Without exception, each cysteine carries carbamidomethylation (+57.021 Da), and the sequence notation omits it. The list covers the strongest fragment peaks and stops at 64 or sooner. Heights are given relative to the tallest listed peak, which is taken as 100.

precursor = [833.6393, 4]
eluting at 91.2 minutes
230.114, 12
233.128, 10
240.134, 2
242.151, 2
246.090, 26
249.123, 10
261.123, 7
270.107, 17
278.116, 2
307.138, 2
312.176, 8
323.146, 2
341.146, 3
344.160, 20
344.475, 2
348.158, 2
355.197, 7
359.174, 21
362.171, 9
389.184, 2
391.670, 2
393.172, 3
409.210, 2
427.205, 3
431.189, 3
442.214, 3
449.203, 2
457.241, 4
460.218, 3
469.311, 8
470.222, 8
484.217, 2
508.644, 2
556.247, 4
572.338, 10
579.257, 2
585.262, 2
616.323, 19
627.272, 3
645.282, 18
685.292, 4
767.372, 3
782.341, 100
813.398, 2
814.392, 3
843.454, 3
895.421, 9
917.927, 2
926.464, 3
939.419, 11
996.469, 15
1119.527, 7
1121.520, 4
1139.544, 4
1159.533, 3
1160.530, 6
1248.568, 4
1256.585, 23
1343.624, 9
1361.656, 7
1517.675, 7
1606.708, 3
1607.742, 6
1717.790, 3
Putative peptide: NMITQYWPDRETAPGDISPYTIPEEDRH
Probability: 99%
PTMs: none
Calculated monoisotopic mass: 3330.5252 Da
Precursor mass error: +0.9 ppm
Matched intensity: 66%
Backbone bonds with an ion: 14 of 27
Precursor neutral mass: 3330.528 Da
Interpreted peaks: {"782.34": "y6", "246.09": "b2", "1256.59": "y10", "359.17": "b3", "344.16": "int(PYT-H2O)", "270.11": "int(PGD)", "996.47": "y8", "230.11": "int(TQ)", "233.13": "int(PY-CO)", "895.42": "y7", "362.17": "int(PYT)", "1343.62": "y11", "312.18": "y2", "470.22": "int(PGDIS)", "1517.68": "b12-H2O", "261.12": "int(PY)", "556.25": "y4", "685.29": "y5", "1606.71": "b13", "460.22": "b4", "1159.53": "y9", "427.21": "y3", "627.27": "int(PEEDR)", "442.21": "b4-H2O", "341.15": "int(APGD)", "391.67": "y6++", "579.26": "int(TQYW)", "449.20": "int(SPYT)"}

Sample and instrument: Species of origin: Homo sapiens. Recorded for this sample: material: cultured cells; fraction: HILIC fraction 14. Dissociation method: HCD.